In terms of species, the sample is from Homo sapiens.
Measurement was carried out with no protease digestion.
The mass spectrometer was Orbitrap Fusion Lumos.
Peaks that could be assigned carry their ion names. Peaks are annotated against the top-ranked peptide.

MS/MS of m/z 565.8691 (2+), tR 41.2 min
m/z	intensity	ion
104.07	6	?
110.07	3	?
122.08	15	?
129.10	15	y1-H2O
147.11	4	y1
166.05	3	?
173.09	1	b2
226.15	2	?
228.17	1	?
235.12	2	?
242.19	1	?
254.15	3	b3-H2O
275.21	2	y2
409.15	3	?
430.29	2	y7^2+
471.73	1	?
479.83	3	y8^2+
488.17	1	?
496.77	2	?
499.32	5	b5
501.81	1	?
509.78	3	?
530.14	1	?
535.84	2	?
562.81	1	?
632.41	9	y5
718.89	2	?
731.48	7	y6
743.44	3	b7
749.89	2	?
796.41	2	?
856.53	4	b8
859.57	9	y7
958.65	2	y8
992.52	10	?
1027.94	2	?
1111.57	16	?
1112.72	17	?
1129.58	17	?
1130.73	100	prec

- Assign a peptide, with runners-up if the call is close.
  - ATVKVPFLKK (0.99)

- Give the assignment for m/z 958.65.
  You are looking at y8 at m/z 958.65, which corresponds to the last 8 residues (VKVPFLKK), charge 1+.